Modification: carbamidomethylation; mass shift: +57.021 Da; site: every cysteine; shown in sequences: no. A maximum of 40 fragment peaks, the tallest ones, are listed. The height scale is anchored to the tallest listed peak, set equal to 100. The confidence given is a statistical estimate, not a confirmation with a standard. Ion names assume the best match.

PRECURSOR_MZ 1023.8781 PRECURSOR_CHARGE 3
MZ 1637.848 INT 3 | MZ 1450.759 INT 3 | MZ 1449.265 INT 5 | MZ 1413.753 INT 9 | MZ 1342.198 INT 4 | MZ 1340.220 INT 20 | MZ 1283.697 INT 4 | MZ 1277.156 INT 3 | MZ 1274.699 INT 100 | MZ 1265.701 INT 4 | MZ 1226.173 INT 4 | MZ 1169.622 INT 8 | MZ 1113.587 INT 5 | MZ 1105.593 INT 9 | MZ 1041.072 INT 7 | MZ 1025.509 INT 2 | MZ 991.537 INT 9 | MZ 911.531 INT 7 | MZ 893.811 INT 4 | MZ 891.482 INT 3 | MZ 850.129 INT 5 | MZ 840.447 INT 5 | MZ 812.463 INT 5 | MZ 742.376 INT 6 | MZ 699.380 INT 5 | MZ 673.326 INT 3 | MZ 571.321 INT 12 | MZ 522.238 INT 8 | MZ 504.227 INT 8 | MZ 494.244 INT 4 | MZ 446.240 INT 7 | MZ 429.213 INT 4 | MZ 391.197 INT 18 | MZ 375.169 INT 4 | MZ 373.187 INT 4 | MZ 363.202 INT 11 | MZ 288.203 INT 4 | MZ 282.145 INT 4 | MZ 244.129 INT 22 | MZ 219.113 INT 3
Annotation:
288.203,y_2 +IR
571.321,y_5 +PGE
699.380,y_6 +Q
812.463,y_7 +L
911.531,y_8 +V
1113.587,y_10 +SD
1283.697,y_12 +GL
891.482,y_16^2+
991.537,y_18^2+ +SI
1041.072,y_19^2+ +V
1105.593,y_20^2+ +E
1169.622,y_21^2+ +Q
1226.173,y_22^2+ +L
1274.699,y_23^2+ +P
1340.220,y_24^2+ +M
1413.753,y_25^2+ +F
1449.265,y_26^2+ +A
244.129,b_3 +TAA
391.197,b_4 +F
522.238,b_5 +M
373.187,b_4-H2O
504.227,b_5-H2O
363.202,a_4
494.244,a_5
219.113,internal AF
Proposed peptides: {"TAAFMPLQEVSINRVEGLSDVLQPGEIR": "99%"}
Molecular formula: C134H221N37O43S
Matched intensity: 83%
Bond coverage: 17 of 27

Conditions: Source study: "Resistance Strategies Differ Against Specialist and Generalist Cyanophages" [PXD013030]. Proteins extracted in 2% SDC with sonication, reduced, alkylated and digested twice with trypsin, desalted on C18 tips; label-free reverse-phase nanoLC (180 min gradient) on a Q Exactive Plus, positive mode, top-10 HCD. The sample: organism: Synechococcus; treatment: cyanophage infection. The protease here was trypsin. Fragmentation = HCD.